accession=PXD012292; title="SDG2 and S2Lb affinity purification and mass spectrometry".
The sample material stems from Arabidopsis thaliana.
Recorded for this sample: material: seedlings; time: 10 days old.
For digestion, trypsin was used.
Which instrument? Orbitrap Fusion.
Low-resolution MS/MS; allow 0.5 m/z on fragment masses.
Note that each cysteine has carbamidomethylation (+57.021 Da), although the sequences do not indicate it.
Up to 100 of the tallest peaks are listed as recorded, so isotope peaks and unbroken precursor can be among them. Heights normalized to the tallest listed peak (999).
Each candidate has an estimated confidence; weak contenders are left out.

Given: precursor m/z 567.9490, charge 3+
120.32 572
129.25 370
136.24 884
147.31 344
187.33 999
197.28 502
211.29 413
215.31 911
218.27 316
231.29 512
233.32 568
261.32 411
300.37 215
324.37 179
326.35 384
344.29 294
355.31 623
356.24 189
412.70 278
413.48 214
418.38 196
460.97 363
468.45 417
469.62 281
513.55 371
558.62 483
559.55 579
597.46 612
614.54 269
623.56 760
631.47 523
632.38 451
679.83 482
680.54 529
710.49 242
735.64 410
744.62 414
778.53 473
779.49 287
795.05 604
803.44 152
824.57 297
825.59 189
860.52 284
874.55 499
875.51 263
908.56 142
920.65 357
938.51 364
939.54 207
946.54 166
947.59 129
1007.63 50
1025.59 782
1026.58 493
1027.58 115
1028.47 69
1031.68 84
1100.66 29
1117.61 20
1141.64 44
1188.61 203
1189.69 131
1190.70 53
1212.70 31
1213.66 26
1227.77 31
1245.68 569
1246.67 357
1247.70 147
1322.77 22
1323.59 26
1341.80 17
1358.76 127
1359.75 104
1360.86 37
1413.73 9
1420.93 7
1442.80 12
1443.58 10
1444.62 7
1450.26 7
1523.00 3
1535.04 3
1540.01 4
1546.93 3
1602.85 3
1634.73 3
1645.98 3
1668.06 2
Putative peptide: ITELGYSCFYIHAK [near certain, 99%]
Monoisotopic mass: 1700.8232 Da
Cleavages seen: 13 of 13
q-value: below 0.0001
Observed mass: 1700.825 Da
Order taken from the database: none
Assigned peaks: 120.32 is immonium F; 129.25 is y1-H2O; 136.24 is immonium Y; 147.31 is y1; 187.33 is a2; 215.31 is b2; 218.27 is y2; 344.29 is b3; 355.31 is y3; 356.24 is y3 isotope; 468.45 is y4; 513.55 is y8++; 614.54 is y10-H2O++ or y5-NH3; 623.56 is y10++; 631.47 is y5; 679.83 is y11++; 744.62 is y12++; 778.53 is y6; 779.49 is y6 isotope; 795.05 is y13++; 938.51 is y7; 939.54 is y7 isotope; 1007.63 is y8-H2O; 1025.59 is y8; 1026.58 is y8 isotope; 1188.61 is y9; 1189.69 is y9 isotope; 1227.77 is y10-H2O; 1245.68 is y10; 1246.67 is y10 isotope; 1358.76 is y11; 1359.75 is y11 isotope